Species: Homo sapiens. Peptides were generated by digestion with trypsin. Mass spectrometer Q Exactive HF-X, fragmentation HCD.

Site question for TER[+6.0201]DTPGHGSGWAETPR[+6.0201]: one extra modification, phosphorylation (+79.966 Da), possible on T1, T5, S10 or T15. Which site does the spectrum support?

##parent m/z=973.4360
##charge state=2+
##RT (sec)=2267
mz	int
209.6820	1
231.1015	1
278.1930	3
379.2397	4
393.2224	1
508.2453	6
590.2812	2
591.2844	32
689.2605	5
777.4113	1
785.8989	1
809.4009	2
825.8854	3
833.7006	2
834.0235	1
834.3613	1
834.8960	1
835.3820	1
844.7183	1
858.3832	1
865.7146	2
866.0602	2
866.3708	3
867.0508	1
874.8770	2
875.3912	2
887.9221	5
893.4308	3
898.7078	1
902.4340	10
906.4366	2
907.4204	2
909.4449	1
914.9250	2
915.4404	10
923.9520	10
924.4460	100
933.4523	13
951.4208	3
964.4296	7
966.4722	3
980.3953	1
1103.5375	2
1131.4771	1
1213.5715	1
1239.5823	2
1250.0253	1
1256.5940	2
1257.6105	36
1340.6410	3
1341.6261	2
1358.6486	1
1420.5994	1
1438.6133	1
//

The modification must be on T5, not on T1, to fit b(2)+ at 231.1015, b(4)+ at 508.2453 and y(15)++ at 858.3832. Fits T5, not S10: b(5)+ at 689.2605, y(9)+ at 966.4722 and y(12)+ at 1257.6105. Evidence: y(3)+ at 379.2397, b(5)+ at 689.2605 and y(12)+ at 1257.6105. Fits T5. Does not fit T15. The position is T5, as in TER[+6.0201]DT[+79.9663]PGHGSGWAETPR[+6.0201].

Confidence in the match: 99%
Peak assignments: 278.1930 is y(2)+; 379.2397 is y(3)+; 909.4449 is y(8)+; 966.4722 is y(9)+; 1103.5375 is y(10)+; 1257.6105 is y(12)+; 1438.6133 is y(13)+; 858.3832 is y(15)++; 231.1015 is b(2)+; 393.2224 is b(3)+; 508.2453 is b(4)+; 689.2605 is b(5)+; 980.3953 is b(8)+; 1239.5823 is y(12)-H2O+; 1340.6410 is y(13)-H3PO4+; 809.4009 is y(15)-H3PO4++; 591.2844 is b(5)-H3PO4+; 1420.5994 is b(13)-H2O+; 924.4460 is precursor-H3PO4++; 964.4296 is precursor-H2O++